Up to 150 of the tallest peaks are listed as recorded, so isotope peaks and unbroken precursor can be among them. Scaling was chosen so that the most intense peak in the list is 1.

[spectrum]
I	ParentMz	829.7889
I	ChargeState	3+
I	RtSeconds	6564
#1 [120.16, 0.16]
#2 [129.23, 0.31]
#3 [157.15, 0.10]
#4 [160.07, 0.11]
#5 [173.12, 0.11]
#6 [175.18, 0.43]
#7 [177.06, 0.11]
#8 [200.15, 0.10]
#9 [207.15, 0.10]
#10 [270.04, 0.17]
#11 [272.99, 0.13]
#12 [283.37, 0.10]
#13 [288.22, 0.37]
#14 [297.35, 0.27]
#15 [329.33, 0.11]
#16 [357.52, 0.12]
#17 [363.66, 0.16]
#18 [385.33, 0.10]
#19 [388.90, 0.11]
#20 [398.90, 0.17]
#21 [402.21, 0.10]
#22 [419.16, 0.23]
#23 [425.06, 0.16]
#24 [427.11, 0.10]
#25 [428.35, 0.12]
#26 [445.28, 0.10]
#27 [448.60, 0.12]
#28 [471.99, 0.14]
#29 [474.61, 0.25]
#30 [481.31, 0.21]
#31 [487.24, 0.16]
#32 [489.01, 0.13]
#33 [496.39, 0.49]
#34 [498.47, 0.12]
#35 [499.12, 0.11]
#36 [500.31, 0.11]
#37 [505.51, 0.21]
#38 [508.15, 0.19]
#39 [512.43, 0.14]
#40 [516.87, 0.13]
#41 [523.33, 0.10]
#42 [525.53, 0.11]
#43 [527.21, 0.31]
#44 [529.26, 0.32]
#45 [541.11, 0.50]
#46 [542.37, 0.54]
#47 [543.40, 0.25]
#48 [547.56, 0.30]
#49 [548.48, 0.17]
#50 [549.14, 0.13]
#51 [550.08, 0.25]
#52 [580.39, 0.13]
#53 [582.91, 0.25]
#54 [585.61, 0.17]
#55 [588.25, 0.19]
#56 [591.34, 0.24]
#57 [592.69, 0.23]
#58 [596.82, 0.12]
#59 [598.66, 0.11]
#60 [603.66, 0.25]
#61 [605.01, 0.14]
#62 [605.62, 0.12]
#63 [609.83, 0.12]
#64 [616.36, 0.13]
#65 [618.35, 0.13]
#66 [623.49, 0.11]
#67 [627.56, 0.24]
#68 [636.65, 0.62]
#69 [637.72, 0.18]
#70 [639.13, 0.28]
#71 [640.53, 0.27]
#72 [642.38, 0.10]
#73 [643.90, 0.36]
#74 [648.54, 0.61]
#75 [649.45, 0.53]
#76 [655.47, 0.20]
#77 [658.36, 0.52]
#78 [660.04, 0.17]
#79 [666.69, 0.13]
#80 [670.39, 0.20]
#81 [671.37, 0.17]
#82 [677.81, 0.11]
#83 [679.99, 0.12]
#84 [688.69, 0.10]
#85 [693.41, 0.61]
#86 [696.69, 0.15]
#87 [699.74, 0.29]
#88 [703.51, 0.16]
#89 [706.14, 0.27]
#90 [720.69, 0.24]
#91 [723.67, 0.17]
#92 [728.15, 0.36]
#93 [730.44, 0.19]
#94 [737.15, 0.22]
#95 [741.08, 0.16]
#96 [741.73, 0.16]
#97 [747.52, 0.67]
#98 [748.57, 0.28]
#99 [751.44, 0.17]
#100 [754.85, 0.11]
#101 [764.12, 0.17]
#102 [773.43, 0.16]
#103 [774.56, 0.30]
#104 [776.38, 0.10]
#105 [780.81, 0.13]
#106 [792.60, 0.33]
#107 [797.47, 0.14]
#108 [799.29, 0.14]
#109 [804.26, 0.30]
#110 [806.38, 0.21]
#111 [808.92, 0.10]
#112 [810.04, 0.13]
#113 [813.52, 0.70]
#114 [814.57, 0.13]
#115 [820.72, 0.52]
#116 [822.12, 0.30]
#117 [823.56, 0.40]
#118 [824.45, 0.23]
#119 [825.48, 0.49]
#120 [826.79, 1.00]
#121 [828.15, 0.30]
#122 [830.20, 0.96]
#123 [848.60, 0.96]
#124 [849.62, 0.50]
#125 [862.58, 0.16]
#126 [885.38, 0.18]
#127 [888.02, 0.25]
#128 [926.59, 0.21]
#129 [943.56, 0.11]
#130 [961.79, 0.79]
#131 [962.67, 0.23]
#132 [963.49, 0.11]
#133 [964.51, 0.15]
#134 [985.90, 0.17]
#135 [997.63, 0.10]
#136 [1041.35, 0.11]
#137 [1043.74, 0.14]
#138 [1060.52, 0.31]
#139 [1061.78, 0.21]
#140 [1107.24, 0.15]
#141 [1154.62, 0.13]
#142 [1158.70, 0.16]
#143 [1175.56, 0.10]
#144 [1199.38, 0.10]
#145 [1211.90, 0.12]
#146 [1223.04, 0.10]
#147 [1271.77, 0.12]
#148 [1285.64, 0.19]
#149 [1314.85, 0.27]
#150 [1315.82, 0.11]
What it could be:
#1 (carb)-LSGKLPEGTTATDLVLTVTQMLR	0.60
#2 LSGK(carb)LPEGTTATDLVLTVTQMLR	0.25
Localization is not certain.
What each peak is (best match): 129.23 = a1, 157.15 = b1, 175.18 = y1, 288.22 = y2, 529.26 = y4-H2O, 542.37 = b5, 543.40 = b5 M+1, 550.08 = b11++, 648.54 = y5, 747.52 = y6, 748.57 = y6 M+1, 751.44 = b7-NH3, 764.12 = b15++, 820.72 = b16++, 825.48 = b8, 848.60 = y7, 849.62 = y7 M+1, 926.59 = b9, 943.56 = y8-H2O, 961.79 = y8, 962.67 = y8 M+1, 1060.52 = y9

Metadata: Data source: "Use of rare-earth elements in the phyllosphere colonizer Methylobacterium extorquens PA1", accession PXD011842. The sample was taken from Methylorubrum extorquens PA1. Experimental condition: strain: PA1; material: bacterial cells. Proteins were subjected to digestion with trypsin. Fragmentation was carried out by HCD, with Orbitrap Fusion as the instrument. Fragment masses are of low resolution, good to about 0.5 m/z.